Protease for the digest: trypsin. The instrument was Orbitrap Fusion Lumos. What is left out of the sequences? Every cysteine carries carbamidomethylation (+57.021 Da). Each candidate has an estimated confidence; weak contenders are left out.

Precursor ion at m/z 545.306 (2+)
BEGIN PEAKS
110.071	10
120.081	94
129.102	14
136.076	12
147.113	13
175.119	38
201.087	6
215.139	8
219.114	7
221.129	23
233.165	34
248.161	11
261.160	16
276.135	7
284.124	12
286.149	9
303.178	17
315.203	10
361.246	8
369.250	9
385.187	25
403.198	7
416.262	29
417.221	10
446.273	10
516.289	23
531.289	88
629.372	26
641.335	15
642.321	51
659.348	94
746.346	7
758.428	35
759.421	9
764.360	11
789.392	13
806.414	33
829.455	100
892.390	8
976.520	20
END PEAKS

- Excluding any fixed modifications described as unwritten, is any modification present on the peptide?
  Negative.

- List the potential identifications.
  1. LFAELVQNR	fairly high

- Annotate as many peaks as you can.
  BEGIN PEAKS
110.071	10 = none
120.081	94 = imm F
129.102	14 = none
136.076	12 = none
147.113	13 = none
175.119	38 = y1
201.087	6 = int. AE
215.139	8 = none
219.114	7 = int. FA
221.129	23 = none
233.165	34 = a2
248.161	11 = none
261.160	16 = b2
276.135	7 = none
284.124	12 = none
286.149	9 = none
303.178	17 = none
315.203	10 = none
361.246	8 = none
369.250	9 = none
385.187	25 = none
403.198	7 = none
416.262	29 = none
417.221	10 = y3
446.273	10 = none
516.289	23 = y4
531.289	88 = none
629.372	26 = y5
641.335	15 = none
642.321	51 = none
659.348	94 = none
746.346	7 = none
758.428	35 = none
759.421	9 = none
764.360	11 = none
789.392	13 = none
806.414	33 = none
829.455	100 = y7
892.390	8 = none
976.520	20 = y8
END PEAKS

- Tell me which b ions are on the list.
  b2.

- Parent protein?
  Importin N-terminal domain-containing protein (g.3861, A0A1B6FGH1, Cuerna arida), residues 770 to 778.

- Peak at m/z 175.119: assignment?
  m/z 175.119: y1, the last residue (R), charge 1+.

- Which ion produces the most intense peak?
  At m/z 829.455 the ion is y7, which denotes the last 7 residues (AELVQNR), charge 1+.